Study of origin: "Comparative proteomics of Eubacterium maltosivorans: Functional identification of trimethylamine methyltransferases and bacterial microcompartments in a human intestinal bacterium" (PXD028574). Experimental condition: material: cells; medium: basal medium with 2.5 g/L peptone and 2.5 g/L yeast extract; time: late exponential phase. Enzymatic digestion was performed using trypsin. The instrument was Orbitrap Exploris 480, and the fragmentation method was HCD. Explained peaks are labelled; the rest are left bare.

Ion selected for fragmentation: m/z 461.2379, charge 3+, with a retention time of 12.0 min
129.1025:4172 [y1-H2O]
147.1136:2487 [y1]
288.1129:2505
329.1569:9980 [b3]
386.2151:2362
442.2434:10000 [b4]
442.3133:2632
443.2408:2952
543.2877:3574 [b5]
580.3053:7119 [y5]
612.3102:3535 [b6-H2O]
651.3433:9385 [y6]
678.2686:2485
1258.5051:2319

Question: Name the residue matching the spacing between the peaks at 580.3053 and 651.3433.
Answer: Gap of 71.0380 observed, consistent with residue mass 71.0371 for alanine (A).

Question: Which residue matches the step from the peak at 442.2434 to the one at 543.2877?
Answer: The spacing comes out at 101.0443. That corresponds to threonine (T), residue mass 101.0477.

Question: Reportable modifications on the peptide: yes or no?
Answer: None.

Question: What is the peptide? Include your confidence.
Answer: {"RGDITSTAAQYAK": "90%"}

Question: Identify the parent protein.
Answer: Orotidine 5'-phosphate decarboxylase (pyrF, A0A4P9C8T6), residues 97 to 109.

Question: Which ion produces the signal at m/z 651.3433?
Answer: It is y6 at m/z 651.3433: the last 6 residues (AAQYAK), charge 1+.